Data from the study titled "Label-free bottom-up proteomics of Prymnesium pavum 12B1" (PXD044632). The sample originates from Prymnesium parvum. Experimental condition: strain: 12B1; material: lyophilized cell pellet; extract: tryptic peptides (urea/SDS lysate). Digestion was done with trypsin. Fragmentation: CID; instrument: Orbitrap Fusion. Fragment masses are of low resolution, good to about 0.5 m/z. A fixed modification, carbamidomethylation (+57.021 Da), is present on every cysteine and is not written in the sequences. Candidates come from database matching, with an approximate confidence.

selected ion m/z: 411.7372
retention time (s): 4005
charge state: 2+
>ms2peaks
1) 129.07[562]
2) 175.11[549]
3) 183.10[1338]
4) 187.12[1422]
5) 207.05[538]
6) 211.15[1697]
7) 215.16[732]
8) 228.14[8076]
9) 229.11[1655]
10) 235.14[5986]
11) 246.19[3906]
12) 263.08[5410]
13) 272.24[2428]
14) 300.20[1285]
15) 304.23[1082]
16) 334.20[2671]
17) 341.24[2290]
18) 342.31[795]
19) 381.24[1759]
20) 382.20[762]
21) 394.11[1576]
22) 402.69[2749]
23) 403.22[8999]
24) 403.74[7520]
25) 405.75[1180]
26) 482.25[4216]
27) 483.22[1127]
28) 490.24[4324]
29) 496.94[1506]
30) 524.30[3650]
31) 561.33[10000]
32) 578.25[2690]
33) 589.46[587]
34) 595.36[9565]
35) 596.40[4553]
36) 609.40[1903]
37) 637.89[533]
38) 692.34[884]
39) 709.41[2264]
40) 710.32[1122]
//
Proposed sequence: LNLTSFK
Assignment confidence: probable, 95%
Calculated mass: 821.4647 Da | Share of listed intensity explained: 41% | Bond coverage: 4 of 6 | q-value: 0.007 | From protein: PDZ domain-containing protein (AB1Y20_005704, A0AB34J0D3) | Species: Prymnesium parvum | Precursor neutral mass: 821.460 Da | Residues the ladder does not order: S5-K7
Explained peaks:
mz,ion
129.07,y1-H2O
211.15,b2-NH3
228.14,b2
341.24,b3
381.24,y3
403.22,precursor-H2O^2
482.25,y4
483.22,y4 isotope
595.36,y5
596.40,y5 isotope
692.34,y6-NH3
709.41,y6
710.32,y6 isotope